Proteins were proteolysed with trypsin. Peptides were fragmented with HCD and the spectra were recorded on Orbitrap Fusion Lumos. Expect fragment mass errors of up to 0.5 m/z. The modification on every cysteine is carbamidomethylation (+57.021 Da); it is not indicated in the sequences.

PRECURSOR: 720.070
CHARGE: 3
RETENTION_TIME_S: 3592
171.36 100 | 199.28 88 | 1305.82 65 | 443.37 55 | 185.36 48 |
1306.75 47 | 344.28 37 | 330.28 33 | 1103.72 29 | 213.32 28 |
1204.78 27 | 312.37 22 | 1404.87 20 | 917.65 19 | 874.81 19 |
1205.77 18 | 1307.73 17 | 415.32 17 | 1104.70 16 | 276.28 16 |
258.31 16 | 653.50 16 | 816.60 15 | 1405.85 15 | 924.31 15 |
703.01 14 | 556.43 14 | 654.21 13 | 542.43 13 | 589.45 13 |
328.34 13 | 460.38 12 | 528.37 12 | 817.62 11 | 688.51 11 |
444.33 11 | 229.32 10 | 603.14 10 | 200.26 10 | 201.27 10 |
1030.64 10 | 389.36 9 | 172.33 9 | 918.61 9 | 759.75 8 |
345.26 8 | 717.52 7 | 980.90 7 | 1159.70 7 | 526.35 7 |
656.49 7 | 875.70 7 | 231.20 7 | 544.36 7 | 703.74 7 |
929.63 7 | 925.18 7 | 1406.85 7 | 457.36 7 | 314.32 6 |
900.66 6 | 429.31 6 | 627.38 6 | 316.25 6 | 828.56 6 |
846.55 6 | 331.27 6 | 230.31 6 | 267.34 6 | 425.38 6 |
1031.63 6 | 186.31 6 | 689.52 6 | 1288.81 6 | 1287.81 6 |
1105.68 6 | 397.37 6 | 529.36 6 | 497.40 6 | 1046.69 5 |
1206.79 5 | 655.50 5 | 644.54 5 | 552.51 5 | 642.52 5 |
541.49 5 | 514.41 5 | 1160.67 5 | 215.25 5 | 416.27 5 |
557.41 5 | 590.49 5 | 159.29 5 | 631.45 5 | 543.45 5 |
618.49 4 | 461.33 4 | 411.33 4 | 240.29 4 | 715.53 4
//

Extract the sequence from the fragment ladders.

The 3+ precursor ion, m/z 720.070, has neutral mass 2157.188 Da.

y series read C-terminus first; origin at water plus a proton (19.018):
y2 276.28: +257.26 = perhaps A + W, or C(+57.02) + P, or E + K/Q, or R + T (order unknown)
y3 389.36: +113.08 = L/I
y4 460.38: +71.02 = A
y5 589.45: +129.07 = E
y6 688.51: +99.06 = V
y7 816.60: +128.09 = K/Q
y8 917.65: +101.05 = T
y9 1046.69: +129.04 = E
y10 1103.72: +57.03 = G
y11 1204.78: +101.06 = T
y12 1305.82: +101.04 = T
y13 1404.87: +99.05 = V
How far from the last y ion to MH+? 753.33 = residues not identified by this step

In the b series, reading runs from the N-terminus and begins at a proton (1.007):
b2 199.28: +198.27 = perhaps P + T, or V + V (order unknown)
b3 312.37: +113.09 = L/I
b4 411.33: +98.96 = V
b5 526.35: +115.02 = D

From b 526.35, y 1404.87 and the neutral mass: 227.98 = perhaps D + L/I, or E + V, or M + P, or N + N (order unknown)

Sequence with mass gaps: [198.27 Da]LVD[227.98 Da]VTTGET(K/Q)VEAL[257.26 Da]. Read L as L or I.

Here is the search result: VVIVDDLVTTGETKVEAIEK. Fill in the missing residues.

- VV: calculated 198.137, observed 198.27
- DL: calculated 228.111, observed 227.98
- EK: calculated 257.138, observed 257.26
The peptide's calculated mass is 2157.178 Da.

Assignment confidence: 0.99
What each peak is:
| m/z | ion |
|---|---|
| 171.36 | a2 |
| 199.28 | b2 |
| 258.31 | y2-H2O |
| 276.28 | y2 |
| 312.37 | b3 |
| 389.36 | y3 |
| 411.33 | b4 |
| 443.37 | y4-NH3 |
| 444.33 | y4-NH3 isotope |
| 460.38 | y4 |
| 461.33 | y4 isotope |
| 526.35 | b5 |
| 528.37 | b10++ |
| 552.51 | y10++ |
| 589.45 | y5 |
| 590.49 | y5 isotope |
| 603.14 | y11++ |
| 653.50 | y12++ |
| 654.21 | y18+++ |
| 688.51 | y6 |
| 689.52 | y6 isotope |
| 703.01 | y13++ |
| 759.75 | y14++ |
| 816.60 | y7 |
| 874.81 | y16++ |
| 900.66 | y8-NH3 |
| 917.65 | y8 |
| 918.61 | y8 isotope |
| 924.31 | y17++ |
| 1046.69 | y9 |
| 1103.72 | y10 |
| 1104.70 | y10 isotope |
| 1204.78 | y11 |
| 1205.77 | y11 isotope |
| 1287.81 | y12-H2O |
| 1288.81 | y12-NH3 |
| 1305.82 | y12 |
| 1306.75 | y12 isotope |
| 1404.87 | y13 |
| 1405.85 | y13 isotope |